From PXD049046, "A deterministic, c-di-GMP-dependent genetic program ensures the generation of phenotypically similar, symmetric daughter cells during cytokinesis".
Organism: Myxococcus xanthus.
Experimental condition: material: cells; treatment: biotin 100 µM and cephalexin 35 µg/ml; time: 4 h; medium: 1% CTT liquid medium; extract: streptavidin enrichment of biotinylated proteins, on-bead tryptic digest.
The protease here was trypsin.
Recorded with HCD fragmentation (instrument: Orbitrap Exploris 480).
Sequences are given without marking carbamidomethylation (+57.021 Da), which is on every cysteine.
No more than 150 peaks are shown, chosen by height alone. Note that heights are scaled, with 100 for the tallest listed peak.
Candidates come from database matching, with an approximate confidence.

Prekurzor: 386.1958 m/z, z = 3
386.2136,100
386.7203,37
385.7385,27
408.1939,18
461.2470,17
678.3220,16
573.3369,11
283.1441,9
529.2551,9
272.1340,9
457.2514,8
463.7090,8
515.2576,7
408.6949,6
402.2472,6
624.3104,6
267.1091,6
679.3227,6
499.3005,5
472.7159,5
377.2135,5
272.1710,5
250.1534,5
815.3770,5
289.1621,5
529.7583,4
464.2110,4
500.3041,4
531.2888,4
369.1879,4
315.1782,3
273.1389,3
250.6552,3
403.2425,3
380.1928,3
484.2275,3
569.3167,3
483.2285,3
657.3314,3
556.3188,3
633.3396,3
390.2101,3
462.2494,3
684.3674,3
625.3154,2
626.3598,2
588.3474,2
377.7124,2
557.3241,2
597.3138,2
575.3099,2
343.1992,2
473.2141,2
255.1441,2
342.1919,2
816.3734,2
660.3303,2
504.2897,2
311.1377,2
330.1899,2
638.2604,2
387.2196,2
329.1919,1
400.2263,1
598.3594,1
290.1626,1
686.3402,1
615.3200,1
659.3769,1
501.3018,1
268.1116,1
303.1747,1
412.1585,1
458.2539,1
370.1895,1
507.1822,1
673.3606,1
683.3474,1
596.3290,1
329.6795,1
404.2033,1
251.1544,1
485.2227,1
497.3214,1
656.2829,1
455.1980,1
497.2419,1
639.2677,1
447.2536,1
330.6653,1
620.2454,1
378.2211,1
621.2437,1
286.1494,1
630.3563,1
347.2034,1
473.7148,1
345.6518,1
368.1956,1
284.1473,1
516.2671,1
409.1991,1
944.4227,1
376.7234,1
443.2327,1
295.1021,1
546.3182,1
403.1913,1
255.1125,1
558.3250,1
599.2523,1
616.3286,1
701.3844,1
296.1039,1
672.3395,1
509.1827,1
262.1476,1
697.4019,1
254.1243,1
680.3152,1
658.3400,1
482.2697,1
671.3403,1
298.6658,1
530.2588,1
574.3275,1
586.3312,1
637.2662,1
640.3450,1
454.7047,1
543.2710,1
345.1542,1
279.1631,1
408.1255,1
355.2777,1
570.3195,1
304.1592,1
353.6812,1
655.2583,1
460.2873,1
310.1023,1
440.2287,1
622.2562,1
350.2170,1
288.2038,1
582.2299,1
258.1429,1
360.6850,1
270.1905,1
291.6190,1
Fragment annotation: 408.1939: y6^2+; 461.2470: b4-H2O; 678.3220: y5; 529.2551: y8^2+; 463.7090: y7-H2O^2+; 515.2576: y4; 408.6949: y6^2+ 13C; 624.3104: b5-H2O; 679.3227: y5 13C; 472.7159: y7^2+; 272.1710: y2; 815.3770: y6; 529.7583: y8^2+ 13C; 464.2110: y7-H2O^2+ 13C; 369.1879: y3-NH3; 380.1928: prec-H2O^3+; 483.2285: b8-NH3^2+; 462.2494: b4-H2O 13C; 625.3154: b5-H2O 13C; 473.2141: y7^2+ 13C; 255.1441: y2-NH3; 816.3734: y6 13C; 370.1895: y3-NH3 13C; 497.2419: y4-H2O; 473.7148: y7^2+ 13C2; 409.1991: y6^2+ 13C2; 944.4227: y7; 530.2588: y8^2+ 13C2
Putative peptide: VIEHYENPR
How sure: 99%
Modifications: none; Chemical formula: C51H77N15O16; Theoretical neutral mass: 1155.5673 Da; Bond coverage: 6 of 8; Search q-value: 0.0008; Taxon: Myxococcus xanthus; Precursor neutral mass: 1155.566 Da; Residues whose order the peaks leave open: E6-N7, P8-R9